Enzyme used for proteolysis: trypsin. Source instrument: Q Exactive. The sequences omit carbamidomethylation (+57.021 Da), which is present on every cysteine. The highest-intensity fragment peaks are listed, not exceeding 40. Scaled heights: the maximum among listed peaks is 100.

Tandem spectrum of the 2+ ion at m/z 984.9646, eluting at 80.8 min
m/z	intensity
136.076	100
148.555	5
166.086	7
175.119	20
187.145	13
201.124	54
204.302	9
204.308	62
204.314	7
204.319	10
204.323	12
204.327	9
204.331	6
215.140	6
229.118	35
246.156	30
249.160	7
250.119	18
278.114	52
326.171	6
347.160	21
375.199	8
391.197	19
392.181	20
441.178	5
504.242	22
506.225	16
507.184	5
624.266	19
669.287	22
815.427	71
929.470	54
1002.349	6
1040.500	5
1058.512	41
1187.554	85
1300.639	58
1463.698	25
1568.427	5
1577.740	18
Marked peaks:
ion	m/z
y1+ +R	175.119
y2+ +A	246.156
y3+ +E	375.199
y4+ +E	504.242
y7+ +PTI	815.427
y8+ +N	929.470
y9+ +E	1058.512
y10+ +E	1187.554
y11+ +L	1300.639
y12+ +Y	1463.698
y13+ +N	1577.740
b2+ +DL	229.118
b3+ +Y	392.181
b4+ +N	506.225
b5+ +Y	669.287
y9-H2O+	1040.500
a2+	201.124
int(TI-CO)	187.145
int(TI)	215.140
int(YN-CO)	250.119
int(YN)	278.114
int(LYN)	391.197
int(YNY)	441.178
immonium Y	136.076
Top hit: DLYNYLEENPTIEEAR (99%)
PTMs: none | Formula: C86H129N21O32 | Calculated mass: 1967.9113 Da | Error: +1.7 ppm | Matched intensity: 80% | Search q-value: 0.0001 | Residues the ladder does not order: D1-L2, P10-I12